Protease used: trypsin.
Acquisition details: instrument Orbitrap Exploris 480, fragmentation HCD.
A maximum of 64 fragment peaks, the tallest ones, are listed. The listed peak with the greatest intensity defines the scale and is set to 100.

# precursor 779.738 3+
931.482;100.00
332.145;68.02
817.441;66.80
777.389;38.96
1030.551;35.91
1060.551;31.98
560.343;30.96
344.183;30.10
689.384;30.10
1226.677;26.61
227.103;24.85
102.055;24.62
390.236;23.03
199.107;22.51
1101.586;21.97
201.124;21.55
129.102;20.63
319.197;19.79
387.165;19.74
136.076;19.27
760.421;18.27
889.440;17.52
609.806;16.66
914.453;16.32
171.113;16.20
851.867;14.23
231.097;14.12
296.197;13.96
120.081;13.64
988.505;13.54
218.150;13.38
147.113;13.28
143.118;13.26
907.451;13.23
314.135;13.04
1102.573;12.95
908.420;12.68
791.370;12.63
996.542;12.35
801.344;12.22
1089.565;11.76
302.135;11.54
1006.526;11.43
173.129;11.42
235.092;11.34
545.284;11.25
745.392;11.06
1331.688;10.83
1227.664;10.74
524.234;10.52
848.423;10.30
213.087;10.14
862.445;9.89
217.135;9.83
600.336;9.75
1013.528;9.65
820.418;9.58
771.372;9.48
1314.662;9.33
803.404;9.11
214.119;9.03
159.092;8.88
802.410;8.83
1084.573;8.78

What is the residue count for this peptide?
It contains 24 residues.

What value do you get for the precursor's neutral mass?
It is 2336.192 Da, since (m/z − 1.00728) × 3 gives that value.

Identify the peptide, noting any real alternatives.
VTLTNAGYSVTEAVNGAEGLATAK - confident

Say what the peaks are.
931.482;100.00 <y10>
332.145;68.02 <n/a>
817.441;66.80 <y9>
777.389;38.96 <n/a>
1030.551;35.91 <y11>
1060.551;31.98 <n/a>
560.343;30.96 <y6>
344.183;30.10 <n/a>
689.384;30.10 <y7>
1226.677;26.61 <n/a>
227.103;24.85 <n/a>
102.055;24.62 <E immonium>
390.236;23.03 <y4>
199.107;22.51 <n/a>
1101.586;21.97 <y12>
201.124;21.55 <b2>
129.102;20.63 <y1-H2O>
319.197;19.79 <y3>
387.165;19.74 <n/a>
136.076;19.27 <Y immonium>
760.421;18.27 <y8>
889.440;17.52 <b9-H2O>
609.806;16.66 <n/a>
914.453;16.32 <y10-NH3>
171.113;16.20 <AV internal>
851.867;14.23 <n/a>
231.097;14.12 <TE internal>
296.197;13.96 <b3-H2O>
120.081;13.64 <n/a>
988.505;13.54 <b10-H2O>
218.150;13.38 <y2>
147.113;13.28 <y1>
143.118;13.26 <AV-CO internal>
907.451;13.23 <b9>
314.135;13.04 <n/a>
1102.573;12.95 <n/a>
908.420;12.68 <n/a>
791.370;12.63 <n/a>
996.542;12.35 <n/a>
801.344;12.22 <n/a>
1089.565;11.76 <b11-H2O>
302.135;11.54 <TEA internal>
1006.526;11.43 <b10>
173.129;11.42 <a2>
235.092;11.34 <n/a>
545.284;11.25 <n/a>
745.392;11.06 <n/a>
1331.688;10.83 <y14>
1227.664;10.74 <n/a>
524.234;10.52 <n/a>
848.423;10.30 <n/a>
213.087;10.14 <TE-H2O internal>
862.445;9.89 <n/a>
217.135;9.83 <n/a>
600.336;9.75 <b6>
1013.528;9.65 <y11-NH3>
820.418;9.58 <b8>
771.372;9.48 <n/a>
1314.662;9.33 <y14-NH3>
803.404;9.11 <b8-NH3>
214.119;9.03 <VN internal>
159.092;8.88 <n/a>
802.410;8.83 <b8-H2O>
1084.573;8.78 <y12-NH3>

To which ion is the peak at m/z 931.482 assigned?
m/z 931.482 is identified as y10, representing the last 10 residues (NGAEGLATAK), charge 1+.

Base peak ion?
At m/z 931.482 the ion is y10, which denotes the last 10 residues (NGAEGLATAK), charge 1+.

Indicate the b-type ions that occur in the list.
b2, b6, b8, b9 and b10.